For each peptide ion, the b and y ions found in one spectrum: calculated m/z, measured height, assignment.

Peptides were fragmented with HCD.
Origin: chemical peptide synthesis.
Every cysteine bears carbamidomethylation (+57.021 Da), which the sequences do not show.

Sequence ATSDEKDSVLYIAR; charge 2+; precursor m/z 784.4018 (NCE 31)
173.09; 18 <b2> / 175.12; 19 <y1> / 246.16; 17 <y2> / 359.24; 16 <y3> / 375.15; 14 <b4> / 504.19; 13 <b5> / 522.30; 34 <y4> / 532.81; 17 <y9++> / 597.33; 21 <y10++> / 632.29; 5 <b6> /
635.39; 35 <y5> / 654.84; 18 <y11++> / 698.36; 58 <y12++> / 734.46; 16 <y6> / 747.32; 16 <b7> / 748.88; 33 <y13++> / 821.49; 52 <y7> / 834.35; 4 <b8> / 933.42; 6 <b9> / 936.51; 100 <y8> /
1046.50; 6 <b10> / 1064.61; 46 <y9> / 1193.65; 20 <y10> / 1209.56; 6 <b11> / 1308.68; 10 <y11> / 1322.65; 2 <b12> / 1395.71; 14 <y12>

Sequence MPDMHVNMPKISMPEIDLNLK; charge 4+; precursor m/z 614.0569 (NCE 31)
147.11; 18 <y1> / 229.10; 1 <b2> / 244.17; 3 <y4++> / 260.20; 15 <y2> / 344.13; 12 <b3> / 358.22; 8 <y6++> / 374.24; 23 <y3> / 413.17; 16 <b7++> / 471.27; 100 <y8++> / 475.17; 2 <b4> /
487.32; 45 <y4> / 504.90; 3 <b13+++> / 536.79; 2 <y9++> / 602.35; 92 <y5> / 612.23; 16 <b5> / 614.67; 9 <y16+++> / 647.81; 3 <b11++> / 691.32; 37 <b12++> / 704.03; 6 <y18+++> / 711.30; 11 <b6> /
715.43; 87 <y6> / 742.38; 9 <y19+++> / 749.42; 8 <y13++> / 756.85; 27 <b13++> / 769.71; 6 <b20+++> / 774.73; 37 <y20+++> / 805.37; 9 <b14++> / 825.34; 42 <b7> / 844.48; 28 <y7> / 869.89; 14 <b15++> /
871.96; 9 <y15++> / 921.50; 6 <y16++> / 941.53; 87 <y8> / 1072.57; 7 <y9> / 1159.60; 16 <y10> / 1272.69; 3 <y11>

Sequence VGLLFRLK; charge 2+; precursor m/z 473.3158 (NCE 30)
147.11; 7 <y1> / 157.10; 20 <b2> / 260.20; 4 <y2> / 270.18; 38 <b3> / 338.73; 15 <y5++> / 343.72; 2 <b6++> / 383.27; 3 <b4> / 395.27; 39 <y6++> / 416.30; 11 <y3> / 423.78; 56 <y7++> /
530.33; 3 <b5> / 563.37; 94 <y4> / 676.45; 100 <y5> / 686.43; 7 <b6> / 789.53; 28 <y6> / 799.52; 5 <b7> / 846.56; 94 <y7>